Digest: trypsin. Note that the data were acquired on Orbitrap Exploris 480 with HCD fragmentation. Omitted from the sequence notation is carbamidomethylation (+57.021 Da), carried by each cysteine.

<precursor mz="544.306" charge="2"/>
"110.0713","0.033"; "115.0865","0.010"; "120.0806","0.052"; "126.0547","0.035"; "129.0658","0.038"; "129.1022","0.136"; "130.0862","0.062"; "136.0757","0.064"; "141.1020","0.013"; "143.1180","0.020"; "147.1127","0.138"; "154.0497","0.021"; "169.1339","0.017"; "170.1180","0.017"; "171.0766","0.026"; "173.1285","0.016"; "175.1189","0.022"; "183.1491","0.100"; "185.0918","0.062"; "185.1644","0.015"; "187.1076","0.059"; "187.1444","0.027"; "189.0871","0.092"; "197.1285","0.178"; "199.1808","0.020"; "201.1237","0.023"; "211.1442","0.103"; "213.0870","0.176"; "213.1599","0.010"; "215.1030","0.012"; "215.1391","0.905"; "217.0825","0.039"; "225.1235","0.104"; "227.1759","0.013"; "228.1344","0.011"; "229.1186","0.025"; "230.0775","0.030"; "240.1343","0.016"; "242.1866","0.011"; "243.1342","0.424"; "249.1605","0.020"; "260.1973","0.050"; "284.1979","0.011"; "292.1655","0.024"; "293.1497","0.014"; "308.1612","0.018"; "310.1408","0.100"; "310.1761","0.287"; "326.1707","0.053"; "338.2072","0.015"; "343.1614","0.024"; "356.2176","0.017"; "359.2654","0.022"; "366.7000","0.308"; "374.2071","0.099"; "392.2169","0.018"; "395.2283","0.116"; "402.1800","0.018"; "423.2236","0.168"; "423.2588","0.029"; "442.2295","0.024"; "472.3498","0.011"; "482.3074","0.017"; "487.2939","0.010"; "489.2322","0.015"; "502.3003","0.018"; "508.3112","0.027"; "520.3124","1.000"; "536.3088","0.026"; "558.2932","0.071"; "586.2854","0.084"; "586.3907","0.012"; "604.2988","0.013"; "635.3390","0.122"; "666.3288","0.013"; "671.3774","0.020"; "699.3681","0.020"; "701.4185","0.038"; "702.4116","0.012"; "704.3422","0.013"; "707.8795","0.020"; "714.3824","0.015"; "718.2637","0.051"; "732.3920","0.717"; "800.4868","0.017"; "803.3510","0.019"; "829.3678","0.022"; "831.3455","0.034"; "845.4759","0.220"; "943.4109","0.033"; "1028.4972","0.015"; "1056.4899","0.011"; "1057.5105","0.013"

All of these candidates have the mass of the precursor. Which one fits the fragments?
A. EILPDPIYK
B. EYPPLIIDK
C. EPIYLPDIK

A fits best. Counting the matched b and y ions gives 10 for A, 1 for B and 2 for C.

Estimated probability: 0.99
Ions assigned: y1-H2O at 129.1022, y1-NH3 at 130.0862, immonium Y at 136.0757, y1 at 147.1127, int LP-CO at 183.1491, int PD-CO at 185.0918, int IL-CO at 199.1808, int LP at 211.1442, int PD at 213.0870, a2 at 215.1391, b2-H2O at 225.1235, int IL at 227.1759, b2 at 243.1342, y2-H2O at 292.1655, y2-NH3 at 293.1497, int PDP at 310.1408, y2 at 310.1761, int LPD at 326.1707, b3-H2O at 338.2072, b3 at 356.2176, y6++ at 366.7000, int PIY at 374.2071, int LPDP at 423.2236, y3 at 423.2588, int DPIY at 489.2322, y4-H2O at 502.3003, y4 at 520.3124, int PDPIY at 586.2854, y5 at 635.3390, y6-H2O at 714.3824, y6 at 732.3920, y7 at 845.4759